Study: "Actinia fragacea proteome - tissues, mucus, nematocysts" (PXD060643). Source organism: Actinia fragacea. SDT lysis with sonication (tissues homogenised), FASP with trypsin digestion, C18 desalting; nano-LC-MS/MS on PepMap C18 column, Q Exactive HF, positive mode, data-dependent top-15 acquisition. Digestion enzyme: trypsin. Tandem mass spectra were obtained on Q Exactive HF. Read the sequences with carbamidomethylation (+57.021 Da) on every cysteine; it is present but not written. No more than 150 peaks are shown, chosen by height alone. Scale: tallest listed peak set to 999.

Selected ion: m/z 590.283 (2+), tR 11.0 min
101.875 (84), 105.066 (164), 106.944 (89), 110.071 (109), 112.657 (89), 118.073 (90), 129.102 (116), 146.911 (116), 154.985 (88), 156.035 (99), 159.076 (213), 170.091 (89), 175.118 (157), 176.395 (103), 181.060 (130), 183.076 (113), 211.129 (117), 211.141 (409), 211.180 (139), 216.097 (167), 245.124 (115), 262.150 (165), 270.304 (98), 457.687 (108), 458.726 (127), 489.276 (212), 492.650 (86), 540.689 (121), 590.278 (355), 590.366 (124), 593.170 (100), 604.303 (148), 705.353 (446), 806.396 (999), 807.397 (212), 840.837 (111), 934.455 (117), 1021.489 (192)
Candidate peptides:
- ASSQTTDNLSR | near certain
Modified residues: none
Calculated monoisotopic mass: 1178.5527 Da
Explained intensity: 56%
Protein match: Microtubule-associated protein RP/EB family member 1-like (LOC116288783, A0A6P8H7L8)
Peaks accounted for:
159.076 → b2+
175.118 → y1+
216.097 → int(SQ)
245.124 → y2-NH3+
262.150 → y2+
458.726 → y8-H2O++
489.276 → y4+
590.278 → parent++
604.303 → y5+
705.353 → y6+
806.396 → y7+
807.397 → y7+ iso1
934.455 → y8+
1021.489 → y9+